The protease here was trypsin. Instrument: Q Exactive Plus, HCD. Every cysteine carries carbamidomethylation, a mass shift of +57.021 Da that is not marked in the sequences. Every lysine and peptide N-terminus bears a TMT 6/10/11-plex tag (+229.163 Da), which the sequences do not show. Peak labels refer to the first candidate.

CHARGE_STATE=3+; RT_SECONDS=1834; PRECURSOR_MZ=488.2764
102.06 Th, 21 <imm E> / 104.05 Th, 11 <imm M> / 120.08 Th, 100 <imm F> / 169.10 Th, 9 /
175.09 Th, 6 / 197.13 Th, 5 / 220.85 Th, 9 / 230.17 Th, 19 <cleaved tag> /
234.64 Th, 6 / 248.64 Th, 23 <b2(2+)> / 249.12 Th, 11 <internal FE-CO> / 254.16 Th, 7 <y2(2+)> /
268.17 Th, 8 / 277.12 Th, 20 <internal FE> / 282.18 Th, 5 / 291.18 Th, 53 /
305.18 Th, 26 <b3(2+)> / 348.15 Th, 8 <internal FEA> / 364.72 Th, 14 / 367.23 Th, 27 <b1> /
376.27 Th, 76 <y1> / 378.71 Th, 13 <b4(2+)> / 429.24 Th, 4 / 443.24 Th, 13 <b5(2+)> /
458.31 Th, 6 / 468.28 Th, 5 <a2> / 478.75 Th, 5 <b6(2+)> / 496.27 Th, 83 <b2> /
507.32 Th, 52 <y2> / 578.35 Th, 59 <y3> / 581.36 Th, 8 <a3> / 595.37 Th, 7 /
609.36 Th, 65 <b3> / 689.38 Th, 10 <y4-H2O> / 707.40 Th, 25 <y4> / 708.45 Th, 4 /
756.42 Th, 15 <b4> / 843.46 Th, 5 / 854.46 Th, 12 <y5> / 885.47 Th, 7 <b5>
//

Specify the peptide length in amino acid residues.
8 residues.

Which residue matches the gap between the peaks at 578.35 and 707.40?
A gap of 129.05 fits glutamate (E), residue mass 129.04.

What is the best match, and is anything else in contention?
1. HEIFEAMK (prob. 99%)